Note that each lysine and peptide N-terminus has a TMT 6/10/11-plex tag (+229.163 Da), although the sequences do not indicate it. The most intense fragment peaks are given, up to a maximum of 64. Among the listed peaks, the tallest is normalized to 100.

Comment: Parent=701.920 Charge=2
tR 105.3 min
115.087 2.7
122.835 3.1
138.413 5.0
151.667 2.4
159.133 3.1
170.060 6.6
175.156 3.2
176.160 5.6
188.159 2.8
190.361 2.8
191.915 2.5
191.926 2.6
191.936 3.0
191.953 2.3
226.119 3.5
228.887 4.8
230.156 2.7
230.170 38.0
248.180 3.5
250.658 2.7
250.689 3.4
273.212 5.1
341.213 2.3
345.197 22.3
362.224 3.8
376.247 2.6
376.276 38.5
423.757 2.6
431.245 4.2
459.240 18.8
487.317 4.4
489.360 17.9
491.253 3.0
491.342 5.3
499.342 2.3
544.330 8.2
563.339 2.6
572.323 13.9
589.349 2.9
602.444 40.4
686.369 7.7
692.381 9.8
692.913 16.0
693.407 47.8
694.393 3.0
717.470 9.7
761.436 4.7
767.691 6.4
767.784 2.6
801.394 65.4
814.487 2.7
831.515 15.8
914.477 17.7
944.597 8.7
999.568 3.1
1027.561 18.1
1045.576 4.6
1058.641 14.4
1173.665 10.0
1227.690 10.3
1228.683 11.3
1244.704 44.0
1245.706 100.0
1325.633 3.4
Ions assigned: 230.170 = intact tag | 345.197 = b1 | 376.276 = y1 | 431.245 = a2 | 459.240 = b2 | 489.360 = y2 | 544.330 = a3 | 572.323 = b3 | 602.444 = y3 | 686.369 = b4 | 692.913 = p-H2O 2+ | 693.407 = p-NH3 2+ | 717.470 = y4 | 801.394 = b5 | 814.487 = y5-NH3 | 831.515 = y5 | 914.477 = b6 | 944.597 = y6 | 999.568 = a7 | 1027.561 = b7 | 1058.641 = y7
Peptide call: DNLNDILK [0.99]
Modified residues: only the fixed ones
Elemental formula: C56[13C]8H109N13[15N]2O19
Monoisotopic mass: 1401.8233 Da
Intensity explained: 58%
Source protein: Asp23/Gls24 family envelope stress response protein (BWR10_07845, A0A0E3CS78)
Neutral mass: 1401.825 Da
Residues whose order the peaks leave open: none

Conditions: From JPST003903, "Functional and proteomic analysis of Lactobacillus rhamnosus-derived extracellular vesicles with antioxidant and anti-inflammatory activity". The biological source of the sample is Lacticaseibacillus rhamnosus. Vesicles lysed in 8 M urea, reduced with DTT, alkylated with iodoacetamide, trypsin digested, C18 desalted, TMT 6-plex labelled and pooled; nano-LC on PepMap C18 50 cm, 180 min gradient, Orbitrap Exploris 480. The sample: strain: BS-Pro-8 (KCTC 15876BP); material: bacterial vesicles (extracellular vesicles and cell-derived vesicles, pooled); method: TMT 6-plex, nano-LC C18, Orbitrap Exploris 480; tmt channels: extracellular vesicles and cell-derived vesicles. Digestion was done with trypsin. Fragmentation: HCD.